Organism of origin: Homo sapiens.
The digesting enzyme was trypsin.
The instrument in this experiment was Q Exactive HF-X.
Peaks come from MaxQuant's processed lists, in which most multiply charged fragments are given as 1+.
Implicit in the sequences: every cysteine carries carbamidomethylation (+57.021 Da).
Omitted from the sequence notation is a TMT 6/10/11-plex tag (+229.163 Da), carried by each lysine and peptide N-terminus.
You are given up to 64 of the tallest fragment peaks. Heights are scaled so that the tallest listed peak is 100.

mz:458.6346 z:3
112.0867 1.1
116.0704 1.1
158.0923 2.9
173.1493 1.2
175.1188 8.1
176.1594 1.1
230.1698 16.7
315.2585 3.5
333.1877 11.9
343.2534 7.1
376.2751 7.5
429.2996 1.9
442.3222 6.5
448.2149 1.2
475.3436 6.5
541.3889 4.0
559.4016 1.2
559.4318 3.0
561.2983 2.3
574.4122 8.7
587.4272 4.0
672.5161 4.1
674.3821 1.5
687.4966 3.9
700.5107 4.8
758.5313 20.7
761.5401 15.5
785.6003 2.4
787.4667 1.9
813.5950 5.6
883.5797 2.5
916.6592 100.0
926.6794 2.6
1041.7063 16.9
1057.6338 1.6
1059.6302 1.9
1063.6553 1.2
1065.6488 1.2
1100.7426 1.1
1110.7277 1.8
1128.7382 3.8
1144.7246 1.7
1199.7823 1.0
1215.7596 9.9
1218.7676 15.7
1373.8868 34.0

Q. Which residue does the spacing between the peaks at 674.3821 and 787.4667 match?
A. Gap of 113.0846 observed, consistent with residue mass 113.0841 for leucine or isoleucine (L/I).

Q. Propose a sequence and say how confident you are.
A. KLILDSAR
ID confidence: 99%
Competing matches: -

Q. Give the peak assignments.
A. 112.0867 [imm(R-17)]; 158.0923 [y1-17]; 175.1188 [y1]; 230.1698 [intact tag]; 333.1877 [y3]; 448.2149 [y4]; 559.4318 [a1]; 561.2983 [y5]; 587.4272 [b1]; 672.5161 [a2]; 674.3821 [y6]; 700.5107 [b2]; 785.6003 [a3]; 787.4667 [y7]; 813.5950 [b3]; 926.6794 [b4]; 1041.7063 [b5]; 1100.7426 [a6]; 1110.7277 [b6-18]; 1128.7382 [b6]; 1199.7823 [b7]; 1373.8868 [precursor]